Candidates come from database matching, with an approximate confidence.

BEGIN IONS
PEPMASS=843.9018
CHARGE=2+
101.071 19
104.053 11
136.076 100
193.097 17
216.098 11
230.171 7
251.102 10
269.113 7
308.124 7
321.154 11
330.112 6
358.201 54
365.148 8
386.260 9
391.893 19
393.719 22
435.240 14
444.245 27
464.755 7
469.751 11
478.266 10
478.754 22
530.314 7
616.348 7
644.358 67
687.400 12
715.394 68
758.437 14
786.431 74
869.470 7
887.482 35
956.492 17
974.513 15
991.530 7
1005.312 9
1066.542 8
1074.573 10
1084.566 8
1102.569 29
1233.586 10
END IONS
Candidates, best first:
1. [TMT6plex]-GVGSNAATSQMAGGYS: 99%
Modified residues: a TMT 6/10/11-plex tag on the N-terminus; Molecular formula: C66[13C]4H112N19[15N]O26S; Theoretical neutral mass: 1685.7882 Da; Precursor mass error: +0.5 ppm; Matched intensity: 68%; Bonds covered: 9 of 15; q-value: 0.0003; From protein: Plasmolipin (Pllp, Q9DCU2); Residues: 167-182; Protein's organism: Mus musculus; Stretches of unproven order: G1-V2, G3-S4, M11-G14, Y15-S16
Annotation: 136.076 -> imm Y, 786.431 -> b7, 715.394 -> b6, 644.358 -> b5, 887.482 -> b8, 1102.569 -> b10, 101.071 -> imm Q, 956.492 -> b9-H2O, 974.513 -> b9, 758.437 -> a7, 687.400 -> a6, 216.098 -> internal-SQ, 104.053 -> imm M, 1074.573 -> a10, 251.102 -> y2-H2O, 386.260 -> b2, 1084.566 -> b10-H2O, 365.148 -> y4-H2O, 230.171 -> tag ion, 869.470 -> b8-H2O, 269.113 -> y2, 308.124 -> y3-H2O, 530.314 -> b4

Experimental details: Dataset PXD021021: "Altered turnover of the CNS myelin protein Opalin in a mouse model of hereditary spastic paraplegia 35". The specimen is from Mus musculus. Myelin purified from brain by sucrose gradient; acetone precipitation, DTT reduction, acrylamide alkylation, trypsin digestion, TMTsixplex labelling, OFFGEL fractionation (12 fractions), StageTip desalting; Easy-nLC C18 60 min gradient, Orbitrap Velos HCD top10. Sample conditions: material: brain myelin; mixed conditions: wild type and FA2H knockout at 6, 13 and 17 months. enzyme=trypsin. Tandem mass spectra were obtained on LTQ Orbitrap Velos. Fragments with a clear isotope pattern were recalculated as singly charged ions.